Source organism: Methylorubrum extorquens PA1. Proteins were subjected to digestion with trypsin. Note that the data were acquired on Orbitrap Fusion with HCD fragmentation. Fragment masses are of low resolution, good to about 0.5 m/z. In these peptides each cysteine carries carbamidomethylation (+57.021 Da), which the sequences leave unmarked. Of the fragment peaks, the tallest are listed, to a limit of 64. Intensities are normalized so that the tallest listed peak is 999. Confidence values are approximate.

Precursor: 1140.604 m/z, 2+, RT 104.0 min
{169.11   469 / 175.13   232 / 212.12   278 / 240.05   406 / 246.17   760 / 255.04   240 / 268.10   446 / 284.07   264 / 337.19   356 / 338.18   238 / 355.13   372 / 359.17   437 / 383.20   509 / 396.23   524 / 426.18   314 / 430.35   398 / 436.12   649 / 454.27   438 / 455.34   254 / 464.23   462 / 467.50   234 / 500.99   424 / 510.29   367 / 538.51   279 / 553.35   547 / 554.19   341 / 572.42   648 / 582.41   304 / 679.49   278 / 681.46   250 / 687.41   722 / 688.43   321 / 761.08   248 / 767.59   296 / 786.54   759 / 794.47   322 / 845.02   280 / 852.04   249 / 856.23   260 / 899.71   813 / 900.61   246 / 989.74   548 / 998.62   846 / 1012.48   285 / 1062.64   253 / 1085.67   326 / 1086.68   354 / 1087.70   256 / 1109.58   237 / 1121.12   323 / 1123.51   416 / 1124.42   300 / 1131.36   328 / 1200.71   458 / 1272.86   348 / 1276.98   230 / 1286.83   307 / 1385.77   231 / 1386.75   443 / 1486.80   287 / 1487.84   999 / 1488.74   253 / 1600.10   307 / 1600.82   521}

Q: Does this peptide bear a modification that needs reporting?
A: The answer is no.

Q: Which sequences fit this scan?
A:
1. VDAPAVQLTNADWLVDAAAIAR (0.99)

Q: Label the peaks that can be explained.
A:
175.13,y1+
246.17,y2+
268.10,b3-H2O+
359.17,y3+
383.20,b4+
430.35,y4+
454.27,b5+
553.35,b6+
572.42,y6+
681.46,b7+
687.41,y7+
688.43,y7+ isotope
786.54,y8+
794.47,b8+
899.71,y9+
900.61,y9+ isotope
1062.64,b11-H2O+
1085.67,y10+
1131.36,parent-H2O++
1200.71,y11+
1385.77,y13+
1486.80,y14+